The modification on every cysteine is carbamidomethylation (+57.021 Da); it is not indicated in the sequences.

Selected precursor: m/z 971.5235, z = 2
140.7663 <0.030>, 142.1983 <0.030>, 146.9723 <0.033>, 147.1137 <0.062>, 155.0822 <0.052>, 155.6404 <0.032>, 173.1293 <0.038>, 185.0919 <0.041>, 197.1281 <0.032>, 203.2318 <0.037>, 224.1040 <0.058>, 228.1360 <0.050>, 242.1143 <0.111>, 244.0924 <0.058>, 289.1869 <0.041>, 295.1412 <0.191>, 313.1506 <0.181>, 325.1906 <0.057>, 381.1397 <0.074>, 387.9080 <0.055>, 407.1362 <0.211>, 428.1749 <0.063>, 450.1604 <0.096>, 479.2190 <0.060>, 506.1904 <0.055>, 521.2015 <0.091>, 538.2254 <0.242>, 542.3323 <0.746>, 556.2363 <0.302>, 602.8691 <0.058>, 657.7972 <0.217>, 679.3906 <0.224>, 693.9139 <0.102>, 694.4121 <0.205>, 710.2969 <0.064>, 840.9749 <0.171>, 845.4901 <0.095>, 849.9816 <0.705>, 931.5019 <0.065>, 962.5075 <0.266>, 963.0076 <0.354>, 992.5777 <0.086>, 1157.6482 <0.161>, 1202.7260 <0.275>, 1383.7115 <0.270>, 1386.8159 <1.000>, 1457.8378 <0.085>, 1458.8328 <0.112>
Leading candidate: QDPGSAPSPLSLLHPGVAAK (prob. 90%)
Mods: none
Elemental formula: C86H140N24O27
Monoisotopic mass: 1941.0320 Da
Bonds covered: 9 of 19
Protein: Krueppel-like factor 9 (KLF9, Q13886)
Location: 115-134
Assignments: 147.1137 y1+ | 289.1869 y3+ | 542.3323 y6+ | 679.3906 y7+ | 992.5777 y10+ | 1202.7260 y12+ | 1386.8159 y14+ | 693.9139 y14++ | 1457.8378 y15+ | 849.9816 y18++ | 244.0924 b2+ | 556.2363 b6+ | 840.9749 y18-H2O++ | 381.1397 b4-NH3+ | 538.2254 b6-H2O+ | 1383.7115 b14-NH3+ | 313.1506 a3+ | 962.5075 precursor-H2O++ | 963.0076 precursor-NH3++ | 155.0822 int(PG) | 185.0919 int(PS) | 224.1040 int(PGS-H2O) | 228.1360 int(GVA) | 242.1143 int(PGS) | 1458.8328 y15+ isotope

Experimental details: The origin of the sample is Homo sapiens. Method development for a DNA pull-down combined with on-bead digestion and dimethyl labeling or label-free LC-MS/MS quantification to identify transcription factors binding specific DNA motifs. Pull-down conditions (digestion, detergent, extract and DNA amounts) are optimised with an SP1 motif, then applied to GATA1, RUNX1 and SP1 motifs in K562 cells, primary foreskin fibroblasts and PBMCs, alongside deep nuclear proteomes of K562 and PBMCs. Sample conditions: treatment: SP1 motif DNA; method: label-free. The protein sample was treated with trypsin for digestion. Ions fragmented via HCD.